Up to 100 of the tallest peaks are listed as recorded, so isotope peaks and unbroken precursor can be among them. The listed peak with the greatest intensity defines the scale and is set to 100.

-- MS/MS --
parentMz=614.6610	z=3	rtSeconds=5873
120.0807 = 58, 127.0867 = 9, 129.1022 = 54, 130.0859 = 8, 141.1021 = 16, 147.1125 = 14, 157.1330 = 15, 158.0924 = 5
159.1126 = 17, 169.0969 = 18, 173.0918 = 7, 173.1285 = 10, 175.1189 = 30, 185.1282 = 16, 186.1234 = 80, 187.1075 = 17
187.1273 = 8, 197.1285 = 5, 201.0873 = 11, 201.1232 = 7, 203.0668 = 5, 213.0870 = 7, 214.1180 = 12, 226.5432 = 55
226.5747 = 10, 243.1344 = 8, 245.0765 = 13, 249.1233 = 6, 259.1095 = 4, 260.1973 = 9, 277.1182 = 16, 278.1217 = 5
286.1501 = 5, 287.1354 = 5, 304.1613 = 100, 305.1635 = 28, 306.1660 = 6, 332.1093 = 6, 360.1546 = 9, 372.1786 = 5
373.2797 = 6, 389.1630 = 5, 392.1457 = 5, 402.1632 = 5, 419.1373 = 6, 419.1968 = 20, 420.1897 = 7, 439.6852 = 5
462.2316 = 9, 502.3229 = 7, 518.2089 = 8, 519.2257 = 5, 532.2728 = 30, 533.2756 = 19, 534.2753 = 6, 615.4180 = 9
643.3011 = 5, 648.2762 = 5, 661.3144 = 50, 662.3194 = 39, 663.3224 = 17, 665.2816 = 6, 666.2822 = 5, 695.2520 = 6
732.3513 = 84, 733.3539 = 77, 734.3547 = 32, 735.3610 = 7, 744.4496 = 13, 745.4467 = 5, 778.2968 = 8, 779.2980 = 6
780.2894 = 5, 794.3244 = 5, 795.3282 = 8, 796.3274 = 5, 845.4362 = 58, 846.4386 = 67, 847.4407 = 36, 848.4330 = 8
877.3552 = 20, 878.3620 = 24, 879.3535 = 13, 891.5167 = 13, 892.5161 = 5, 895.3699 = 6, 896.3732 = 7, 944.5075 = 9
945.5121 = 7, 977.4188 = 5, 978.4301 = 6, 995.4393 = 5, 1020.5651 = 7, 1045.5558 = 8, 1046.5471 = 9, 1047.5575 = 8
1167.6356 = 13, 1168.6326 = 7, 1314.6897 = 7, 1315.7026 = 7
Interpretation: NVGEKFFEFELEILK
ID confidence: very high
Modified residues: none
Formula: C88H132N18O25
Bond coverage: 10 of 14
Species: Fervidobacterium pennivorans
Stretches of unproven order: N1-V2, G3-K5, E10-L11
Fragment annotation:
imm(F)	120.0807
y(1)-H2O	129.1022
y(1)-NH3	130.0859
y(1)	147.1125
a(2)	186.1234
a(2) 13C	187.1273
b(2)	214.1180
y(2)	260.1973
y(3)	373.2797
y(4)	502.3229
y(6)	744.4496
y(6) 13C	745.4467
b(14) 2+	848.4330
y(7)	891.5167
y(7) 13C	892.5161
y(8)	1020.5651
y(9)	1167.6356
y(9) 13C	1168.6326
y(10)	1314.6897
y(10) 13C	1315.7026
Further peaks fit a co-eluting peptide: VSSDEFETVLAELDER (3+), giving y(1) 175.1189, b(2) 187.1075, y(2) 304.1613, b(4) 389.1630, b(5) 518.2089, y(4) 532.2728, y(5) 661.3144, y(6) 732.3513, b(7) 794.3244, y(7) 845.4362, b(8) 895.3699, y(8) 944.5075, y(9) 1045.5558

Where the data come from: Sample: Fervidobacterium pennivorans DSM 9078. Sample details: strain: DSM 9078; genome: CP003260. Proteins were digested with trypsin. The peptides were measured on Orbitrap Exploris 480.